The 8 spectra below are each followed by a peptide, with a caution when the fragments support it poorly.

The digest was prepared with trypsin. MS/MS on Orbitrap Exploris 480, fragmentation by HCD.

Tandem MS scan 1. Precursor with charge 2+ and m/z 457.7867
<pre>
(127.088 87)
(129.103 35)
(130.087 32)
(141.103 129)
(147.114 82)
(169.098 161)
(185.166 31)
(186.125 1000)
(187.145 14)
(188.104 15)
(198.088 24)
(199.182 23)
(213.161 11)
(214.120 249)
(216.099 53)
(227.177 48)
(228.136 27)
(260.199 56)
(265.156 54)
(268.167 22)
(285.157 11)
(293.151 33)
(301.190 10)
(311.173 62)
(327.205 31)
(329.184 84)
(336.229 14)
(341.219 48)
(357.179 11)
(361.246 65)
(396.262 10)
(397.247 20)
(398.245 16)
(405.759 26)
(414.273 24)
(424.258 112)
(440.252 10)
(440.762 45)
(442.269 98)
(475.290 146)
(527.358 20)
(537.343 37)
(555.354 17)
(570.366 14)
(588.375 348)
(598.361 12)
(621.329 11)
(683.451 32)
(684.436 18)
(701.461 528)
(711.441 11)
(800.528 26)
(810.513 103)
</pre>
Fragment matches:
147.114,y1
260.199,y2
361.246,y3
475.290,y4
588.375,y5
701.461,y6
800.528,y7
214.120,b2
327.205,b3
129.103,y1-H2O
130.087,y1-NH3
570.366,y5-H2O
683.451,y6-H2O
684.436,y6-NH3
186.125,a2
185.166,VI-CO internal
188.104,NT-CO internal
198.088,NT-H2O internal
199.182,IL-CO internal
213.161,VI internal
216.099,NT internal
227.177,IL internal
228.136,LN internal
311.173,LNT-H2O internal
329.184,LNT internal
341.219,ILN internal
442.269,ILNT internal
Suggested sequence: NVILNTIK (firm, 99%)
Error: -0.9 ppm; Share of listed intensity explained: 76%

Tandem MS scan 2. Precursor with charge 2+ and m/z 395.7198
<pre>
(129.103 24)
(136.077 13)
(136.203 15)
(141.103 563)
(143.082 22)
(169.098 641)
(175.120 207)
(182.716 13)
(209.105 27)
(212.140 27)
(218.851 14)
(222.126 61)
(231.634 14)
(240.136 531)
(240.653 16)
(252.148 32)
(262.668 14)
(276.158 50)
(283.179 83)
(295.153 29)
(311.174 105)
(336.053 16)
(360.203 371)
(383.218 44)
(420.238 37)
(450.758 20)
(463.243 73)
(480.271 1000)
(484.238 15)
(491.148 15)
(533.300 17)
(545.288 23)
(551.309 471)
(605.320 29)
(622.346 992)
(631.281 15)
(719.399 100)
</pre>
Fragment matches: none made
Suggested sequence: none found

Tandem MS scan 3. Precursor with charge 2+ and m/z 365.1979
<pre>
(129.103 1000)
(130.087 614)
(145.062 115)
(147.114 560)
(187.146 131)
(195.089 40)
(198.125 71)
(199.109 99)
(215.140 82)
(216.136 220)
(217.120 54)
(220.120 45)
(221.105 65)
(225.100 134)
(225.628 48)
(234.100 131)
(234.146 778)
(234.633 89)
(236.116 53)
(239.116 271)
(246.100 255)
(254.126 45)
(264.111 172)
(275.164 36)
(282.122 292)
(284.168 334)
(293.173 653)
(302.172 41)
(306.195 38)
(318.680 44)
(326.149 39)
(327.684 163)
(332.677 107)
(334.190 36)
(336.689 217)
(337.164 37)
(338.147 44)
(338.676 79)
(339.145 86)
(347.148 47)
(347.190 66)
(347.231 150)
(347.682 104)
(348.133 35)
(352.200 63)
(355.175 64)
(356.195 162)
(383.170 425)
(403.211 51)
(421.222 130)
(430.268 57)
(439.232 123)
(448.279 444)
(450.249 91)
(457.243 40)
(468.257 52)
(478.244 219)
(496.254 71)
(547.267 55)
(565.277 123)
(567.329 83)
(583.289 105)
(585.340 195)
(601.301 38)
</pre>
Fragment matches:
147.114,y1
234.146,y2
347.231,y3
239.116,b2
326.149,b3
383.170,b4
496.254,b5
583.289,b6
129.103,y1-H2O
130.087,y1-NH3
216.136,y2-H2O
217.120,y2-NH3
221.105,b2-H2O
478.244,b5-H2O
565.277,b6-H2O
355.175,a4
468.257,a5
356.195,precursor-H2O++
Suggested sequence: HTSGLSK (fair, 65%)

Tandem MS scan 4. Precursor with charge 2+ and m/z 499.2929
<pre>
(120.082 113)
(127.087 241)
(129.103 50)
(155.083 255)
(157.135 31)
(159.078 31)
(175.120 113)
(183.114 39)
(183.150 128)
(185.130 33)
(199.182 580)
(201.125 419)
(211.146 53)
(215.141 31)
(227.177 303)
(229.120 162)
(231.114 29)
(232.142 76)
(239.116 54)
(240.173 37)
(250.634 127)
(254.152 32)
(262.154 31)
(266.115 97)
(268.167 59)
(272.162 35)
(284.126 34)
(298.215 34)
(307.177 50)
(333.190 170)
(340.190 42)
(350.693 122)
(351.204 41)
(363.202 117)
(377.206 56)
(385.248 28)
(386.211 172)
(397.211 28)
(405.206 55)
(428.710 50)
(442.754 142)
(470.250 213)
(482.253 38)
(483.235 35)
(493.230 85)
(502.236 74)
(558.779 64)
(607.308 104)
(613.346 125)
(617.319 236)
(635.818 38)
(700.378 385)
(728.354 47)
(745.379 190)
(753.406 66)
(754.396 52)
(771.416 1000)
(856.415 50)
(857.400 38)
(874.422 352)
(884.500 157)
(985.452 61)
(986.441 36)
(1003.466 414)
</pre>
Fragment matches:
175.120,y1
232.142,y2
250.634,y6++
613.346,y7
307.177,y7++
700.378,y8
350.693,y8++
771.416,y9
386.211,y9++
884.500,y10
442.754,y10++
227.177,b2
298.215,b3
385.248,b4
483.235,y6-NH3
753.406,y9-H2O
754.396,y9-NH3
377.206,y9-H2O++
199.182,a2
127.087,GP-CO internal
155.083,GP internal
157.135,LA-CO internal
159.078,AS internal
183.114,SL-H2O internal
185.130,LA internal
201.125,SL internal
254.152,LAS-H2O internal
268.167,LGP internal
272.162,LAS internal
Suggested sequence: LLASLGPGGGR (tentative, 60%) / LLALSGPGGGR (speculative, 15%)
The peaks leave doubt about the order of one residue pair.

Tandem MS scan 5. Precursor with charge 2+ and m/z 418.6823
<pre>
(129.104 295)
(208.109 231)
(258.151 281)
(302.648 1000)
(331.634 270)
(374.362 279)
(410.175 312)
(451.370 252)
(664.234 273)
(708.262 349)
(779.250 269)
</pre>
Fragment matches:
708.262,y6
129.104,y1-H2O
410.175,precursor-NH3++
Suggested sequence: KDSDDEK (tentative, 55%)

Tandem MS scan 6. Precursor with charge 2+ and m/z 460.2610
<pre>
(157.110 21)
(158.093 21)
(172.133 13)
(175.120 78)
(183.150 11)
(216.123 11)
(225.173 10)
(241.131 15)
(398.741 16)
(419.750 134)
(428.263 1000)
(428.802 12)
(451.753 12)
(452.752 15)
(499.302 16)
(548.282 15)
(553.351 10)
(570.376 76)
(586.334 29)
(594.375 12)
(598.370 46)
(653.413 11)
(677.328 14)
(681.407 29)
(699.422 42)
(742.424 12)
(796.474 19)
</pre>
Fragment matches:
175.120,y1
499.302,b5
598.370,b6
157.110,y1-H2O
158.093,y1-NH3
586.334,y6-CH4SO
681.407,b7-CH4SO
570.376,a6
428.263,precursor-CH4SO++
451.753,precursor-NH3++
Suggested sequence: RLAASVM(ox)R (fair, 65%)

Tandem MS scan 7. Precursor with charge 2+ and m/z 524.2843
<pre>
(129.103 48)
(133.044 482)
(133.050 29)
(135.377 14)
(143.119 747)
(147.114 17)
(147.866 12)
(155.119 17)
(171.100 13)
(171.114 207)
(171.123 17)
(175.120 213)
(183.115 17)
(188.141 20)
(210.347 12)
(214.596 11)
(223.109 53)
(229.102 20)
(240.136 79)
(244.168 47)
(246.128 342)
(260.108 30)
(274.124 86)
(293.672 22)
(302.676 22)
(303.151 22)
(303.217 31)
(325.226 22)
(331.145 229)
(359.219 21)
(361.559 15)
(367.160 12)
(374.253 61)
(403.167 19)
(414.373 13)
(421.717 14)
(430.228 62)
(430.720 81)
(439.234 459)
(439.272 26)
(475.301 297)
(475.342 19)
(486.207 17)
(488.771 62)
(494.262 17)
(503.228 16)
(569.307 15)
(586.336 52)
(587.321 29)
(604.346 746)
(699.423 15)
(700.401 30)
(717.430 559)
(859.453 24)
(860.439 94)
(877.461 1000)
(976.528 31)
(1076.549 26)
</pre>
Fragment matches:
175.120,y1
604.346,y6
302.676,y6++
717.430,y7
359.219,y7++
877.461,y8
439.234,y8++
976.528,y9
488.771,y9++
171.114,b2
331.145,b3
586.336,y6-H2O
587.321,y6-NH3
293.672,y6-H2O++
699.423,y7-H2O
700.401,y7-NH3
859.453,y8-H2O
860.439,y8-NH3
430.228,y8-H2O++
430.720,y8-NH3++
143.119,a2
303.151,a3
246.128,C(cam)L-CO internal
260.108,VC(cam) internal
274.124,C(cam)L internal
133.044,C(cam) immonium
Suggested sequence: AVC(cam)LLTGASR (good, 90%)
Error: -0.2 ppm; Share of listed intensity explained: 84%

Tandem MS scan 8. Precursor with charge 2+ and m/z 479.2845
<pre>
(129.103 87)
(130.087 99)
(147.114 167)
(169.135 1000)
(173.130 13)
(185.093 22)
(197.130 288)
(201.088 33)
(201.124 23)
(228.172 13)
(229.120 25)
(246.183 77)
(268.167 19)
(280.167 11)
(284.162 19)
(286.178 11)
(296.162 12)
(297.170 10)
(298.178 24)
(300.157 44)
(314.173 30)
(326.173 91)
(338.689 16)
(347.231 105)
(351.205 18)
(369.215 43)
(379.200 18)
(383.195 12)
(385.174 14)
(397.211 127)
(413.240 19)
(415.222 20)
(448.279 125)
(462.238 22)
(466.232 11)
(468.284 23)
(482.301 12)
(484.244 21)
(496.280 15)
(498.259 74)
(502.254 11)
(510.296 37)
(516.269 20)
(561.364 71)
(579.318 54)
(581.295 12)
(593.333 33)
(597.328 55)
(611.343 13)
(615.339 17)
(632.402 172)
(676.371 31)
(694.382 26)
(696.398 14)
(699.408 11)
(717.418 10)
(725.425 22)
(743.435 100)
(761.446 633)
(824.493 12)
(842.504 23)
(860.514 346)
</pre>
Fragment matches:
147.114,y1
246.183,y2
347.231,y3
286.178,b3
415.222,b4
611.343,b6
129.103,y1-H2O
130.087,y1-NH3
228.172,y2-H2O
268.167,b3-H2O
397.211,b4-H2O
593.333,b6-H2O
694.382,b7-H2O
Suggested sequence: AITEPVTVK (fair, 80%)